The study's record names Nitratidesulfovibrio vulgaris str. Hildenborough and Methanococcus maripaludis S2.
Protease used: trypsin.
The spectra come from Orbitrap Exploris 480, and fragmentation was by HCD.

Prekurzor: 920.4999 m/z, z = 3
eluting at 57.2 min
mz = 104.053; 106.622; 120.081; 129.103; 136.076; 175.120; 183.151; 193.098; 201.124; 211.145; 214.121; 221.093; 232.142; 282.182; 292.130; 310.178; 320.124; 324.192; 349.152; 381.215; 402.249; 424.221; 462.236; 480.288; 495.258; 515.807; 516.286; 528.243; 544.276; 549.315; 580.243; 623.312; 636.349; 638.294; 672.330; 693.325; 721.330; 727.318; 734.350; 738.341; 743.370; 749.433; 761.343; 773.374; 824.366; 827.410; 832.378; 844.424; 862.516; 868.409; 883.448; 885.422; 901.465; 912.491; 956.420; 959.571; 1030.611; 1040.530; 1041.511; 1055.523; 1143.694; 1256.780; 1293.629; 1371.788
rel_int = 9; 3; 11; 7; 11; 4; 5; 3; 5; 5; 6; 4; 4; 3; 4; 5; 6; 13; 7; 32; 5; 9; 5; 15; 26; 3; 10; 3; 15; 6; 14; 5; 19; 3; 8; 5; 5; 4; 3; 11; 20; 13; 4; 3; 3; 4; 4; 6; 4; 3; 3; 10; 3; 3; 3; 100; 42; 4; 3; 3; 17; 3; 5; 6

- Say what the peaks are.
  175.120 -> y1, 232.142 -> y2, 402.249 -> y4, 549.315 -> y5, 636.349 -> y6, 749.433 -> y7, 862.516 -> y8, 959.571 -> y9, 480.288 -> y9(2+), 1030.611 -> y10, 515.807 -> y10(2+), 1143.694 -> y11, 1256.780 -> y12, 1371.788 -> y13, 324.192 -> b3, 381.215 -> b4, 544.276 -> b5, 672.330 -> b6, 743.370 -> b7, 844.424 -> b8, 193.098 -> b2-H2O, 883.448 -> b9-H2O, 1041.511 -> b11-H2O, 516.286 -> a5, 183.151 -> int. PL-CO, 201.124 -> int. SL, 211.145 -> int. PL, 221.093 -> int. GY, 282.182 -> int. LAP, 292.130 -> int. YQ, 349.152 -> int. GYQ, 462.236 -> int. IGYQ, 120.081 -> imm. F, 136.076 -> imm. Y

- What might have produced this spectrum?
  [Gln->pyro-Glu]-QVIGYQATGTGESLDLLAPLLSFAVGR
Estimated confidence: 0.99